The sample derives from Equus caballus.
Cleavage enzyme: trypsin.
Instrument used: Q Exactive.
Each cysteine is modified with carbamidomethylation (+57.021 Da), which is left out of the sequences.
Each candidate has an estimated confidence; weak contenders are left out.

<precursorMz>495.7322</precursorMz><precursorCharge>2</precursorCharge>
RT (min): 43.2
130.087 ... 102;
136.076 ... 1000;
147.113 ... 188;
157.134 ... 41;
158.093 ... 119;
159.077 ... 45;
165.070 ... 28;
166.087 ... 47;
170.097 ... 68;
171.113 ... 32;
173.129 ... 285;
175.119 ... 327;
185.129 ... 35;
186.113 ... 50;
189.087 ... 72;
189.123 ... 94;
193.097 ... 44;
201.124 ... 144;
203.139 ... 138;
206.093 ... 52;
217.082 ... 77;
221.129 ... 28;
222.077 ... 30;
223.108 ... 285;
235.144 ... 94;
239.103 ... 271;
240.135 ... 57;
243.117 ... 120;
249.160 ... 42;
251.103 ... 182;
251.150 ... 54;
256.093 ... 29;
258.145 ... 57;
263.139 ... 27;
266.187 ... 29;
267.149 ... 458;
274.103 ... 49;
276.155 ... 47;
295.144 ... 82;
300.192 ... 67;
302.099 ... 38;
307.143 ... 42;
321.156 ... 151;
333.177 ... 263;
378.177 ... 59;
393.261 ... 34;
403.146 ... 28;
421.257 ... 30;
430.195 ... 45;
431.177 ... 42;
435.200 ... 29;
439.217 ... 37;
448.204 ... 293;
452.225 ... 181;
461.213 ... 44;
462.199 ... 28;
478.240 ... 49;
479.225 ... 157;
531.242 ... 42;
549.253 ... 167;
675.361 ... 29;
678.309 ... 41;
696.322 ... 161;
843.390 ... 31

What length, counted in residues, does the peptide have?
The peptide has 8 residues.

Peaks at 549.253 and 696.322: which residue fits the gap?
They sit 147.069 apart, and that matches phenylalanine (F) (residue mass 147.068).

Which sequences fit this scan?
FFFTN(+0.98)GEK (confidence 0.99)

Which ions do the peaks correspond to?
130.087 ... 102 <y1-17>;
136.076 ... 1000 <unassigned>;
147.113 ... 188 <y1>;
157.134 ... 41 <unassigned>;
158.093 ... 119 <unassigned>;
159.077 ... 45 <unassigned>;
165.070 ... 28 <unassigned>;
166.087 ... 47 <unassigned>;
170.097 ... 68 <unassigned>;
171.113 ... 32 <unassigned>;
173.129 ... 285 <unassigned>;
175.119 ... 327 <unassigned>;
185.129 ... 35 <unassigned>;
186.113 ... 50 <unassigned>;
189.087 ... 72 <unassigned>;
189.123 ... 94 <unassigned>;
193.097 ... 44 <unassigned>;
201.124 ... 144 <unassigned>;
203.139 ... 138 <unassigned>;
206.093 ... 52 <unassigned>;
217.082 ... 77 <unassigned>;
221.129 ... 28 <unassigned>;
222.077 ... 30 <unassigned>;
223.108 ... 285 <unassigned>;
235.144 ... 94 <unassigned>;
239.103 ... 271 <unassigned>;
240.135 ... 57 <unassigned>;
243.117 ... 120 <unassigned>;
249.160 ... 42 <unassigned>;
251.103 ... 182 <unassigned>;
251.150 ... 54 <unassigned>;
256.093 ... 29 <internal-TN(+0.98)G-18>;
258.145 ... 57 <y2-18>;
263.139 ... 27 <unassigned>;
266.187 ... 29 <unassigned>;
267.149 ... 458 <a2>;
274.103 ... 49 <internal-TN(+0.98)G>;
276.155 ... 47 <y2>;
295.144 ... 82 <b2>;
300.192 ... 67 <unassigned>;
302.099 ... 38 <internal-N(+0.98)GE>;
307.143 ... 42 <unassigned>;
321.156 ... 151 <unassigned>;
333.177 ... 263 <y3>;
378.177 ... 59 <unassigned>;
393.261 ... 34 <unassigned>;
403.146 ... 28 <internal-TN(+0.98)GE>;
421.257 ... 30 <unassigned>;
430.195 ... 45 <y4-18>;
431.177 ... 42 <y4-17>;
435.200 ... 29 <unassigned>;
439.217 ... 37 <unassigned>;
448.204 ... 293 <y4>;
452.225 ... 181 <unassigned>;
461.213 ... 44 <unassigned>;
462.199 ... 28 <unassigned>;
478.240 ... 49 <unassigned>;
479.225 ... 157 <unassigned>;
531.242 ... 42 <y5-18>;
549.253 ... 167 <y5>;
675.361 ... 29 <unassigned>;
678.309 ... 41 <y6-18>;
696.322 ... 161 <y6>;
843.390 ... 31 <y7>

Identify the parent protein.
Mannose-binding protein C (MBL2, F7CI62), residues 137 to 144 (shared; other genes: 1).

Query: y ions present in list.
y1, y2, y3, y4, y5, y6 and y7.